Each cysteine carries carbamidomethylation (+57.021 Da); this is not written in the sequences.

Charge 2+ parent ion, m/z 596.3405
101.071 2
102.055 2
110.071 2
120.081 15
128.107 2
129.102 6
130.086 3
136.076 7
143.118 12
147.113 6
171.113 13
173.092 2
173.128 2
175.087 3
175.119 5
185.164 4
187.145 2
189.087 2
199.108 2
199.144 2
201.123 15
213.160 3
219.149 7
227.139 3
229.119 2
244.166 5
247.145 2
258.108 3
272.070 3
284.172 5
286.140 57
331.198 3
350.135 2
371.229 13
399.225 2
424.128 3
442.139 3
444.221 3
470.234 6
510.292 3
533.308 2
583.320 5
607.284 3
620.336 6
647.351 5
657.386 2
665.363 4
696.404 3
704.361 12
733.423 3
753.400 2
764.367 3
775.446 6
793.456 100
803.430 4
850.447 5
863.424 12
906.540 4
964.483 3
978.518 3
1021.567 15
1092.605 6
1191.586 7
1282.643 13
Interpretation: VADIPLLGEHK
Match confidence: 99%
Modified residues: none; Elemental formula: C54H90N14O16; Monoisotopic mass: 1190.6659 Da; Mass error: +0.4 ppm; Share of listed intensity explained: 63%; Cleavages seen: 9 of 10; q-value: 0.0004
Matched peaks:
101.071 2 unknown
102.055 2 E immonium
110.071 2 H immonium
120.081 15 unknown
128.107 2 unknown
129.102 6 y1-H2O
130.086 3 y1-NH3
136.076 7 unknown
143.118 12 a2
147.113 6 y1
171.113 13 b2
173.092 2 unknown
173.128 2 unknown
175.087 3 unknown
175.119 5 unknown
185.164 4 unknown
187.145 2 unknown
189.087 2 unknown
199.108 2 unknown
199.144 2 unknown
201.123 15 internal DI-CO
213.160 3 unknown
219.149 7 unknown
227.139 3 unknown
229.119 2 internal DI
244.166 5 unknown
247.145 2 unknown
258.108 3 unknown
272.070 3 unknown
284.172 5 y2
286.140 57 b3
331.198 3 unknown
350.135 2 unknown
371.229 13 a4
399.225 2 b4
424.128 3 unknown
442.139 3 unknown
444.221 3 unknown
470.234 6 y4
510.292 3 internal PLLGE
533.308 2 unknown
583.320 5 y5
607.284 3 unknown
620.336 6 unknown
647.351 5 internal PLLGEH
657.386 2 unknown
665.363 4 unknown
696.404 3 y6
704.361 12 unknown
733.423 3 unknown
753.400 2 unknown
764.367 3 unknown
775.446 6 y7-H2O
793.456 100 y7
803.430 4 unknown
850.447 5 unknown
863.424 12 unknown
906.540 4 y8
964.483 3 unknown
978.518 3 unknown
1021.567 15 y9
1092.605 6 y10
1191.586 7 unknown
1282.643 13 unknown

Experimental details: Sample source (organism): Nicotiana benthamiana. Sample details: material: leaf nuclear fractions and isolated Cajal bodies; extract: fluorescence-activated sorted nuclei and particles, crosslink reversed; method: label-free, Orbitrap Exploris 480, top20 HCD; pooled peak list. The proteins had been digested by trypsin. Fragments with a clear isotope pattern were recalculated as singly charged ions.